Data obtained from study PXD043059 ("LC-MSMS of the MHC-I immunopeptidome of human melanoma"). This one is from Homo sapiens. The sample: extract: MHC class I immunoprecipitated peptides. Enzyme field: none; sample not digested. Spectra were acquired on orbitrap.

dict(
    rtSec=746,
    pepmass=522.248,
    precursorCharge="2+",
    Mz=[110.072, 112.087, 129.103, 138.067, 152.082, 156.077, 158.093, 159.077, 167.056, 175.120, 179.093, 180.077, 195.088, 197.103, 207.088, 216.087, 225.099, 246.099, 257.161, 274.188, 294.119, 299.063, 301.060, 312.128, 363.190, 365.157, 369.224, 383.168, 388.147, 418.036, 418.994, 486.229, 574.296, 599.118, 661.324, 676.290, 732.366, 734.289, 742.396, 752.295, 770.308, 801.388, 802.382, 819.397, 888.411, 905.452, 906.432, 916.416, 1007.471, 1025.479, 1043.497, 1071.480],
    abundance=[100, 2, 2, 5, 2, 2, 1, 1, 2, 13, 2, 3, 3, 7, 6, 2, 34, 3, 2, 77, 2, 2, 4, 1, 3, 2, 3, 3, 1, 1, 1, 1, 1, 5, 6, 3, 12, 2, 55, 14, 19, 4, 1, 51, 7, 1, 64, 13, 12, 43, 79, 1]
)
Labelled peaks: 175.120 y1+ +R, 274.188 y2+ +V, 574.296 y5+ +AND, 661.324 y6+ +S, 732.366 y7+ +A, 819.397 y8+ +S, 906.432 y9+ +S, 225.099 b2+ +HS, 312.128 b3+ +S, 383.168 b4+ +A, 770.308 b8+, 158.093 y1-NH3+, 257.161 y2-NH3+, 486.229 y4-NH3+, 801.388 y8-H2O+, 888.411 y9-H2O+, 207.088 b2-H2O+, 294.119 b3-H2O+, 365.157 b4-H2O+, 752.295 b8-H2O+, 197.103 a2+, 159.077 int. SA, 388.147 int. SAND, 110.072 imm(H), 112.087 imm(R-NH3)
Suggested sequence: HSSASANDVR
Confidence: very high, 99%
Modified residues: none
Monoisotopic mass: 1042.4792 Da
Share of listed intensity explained: 62%
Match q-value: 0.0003
Source protein: Pre-mRNA-splicing factor CWC22 homolog (CWC22, Q9HCG8)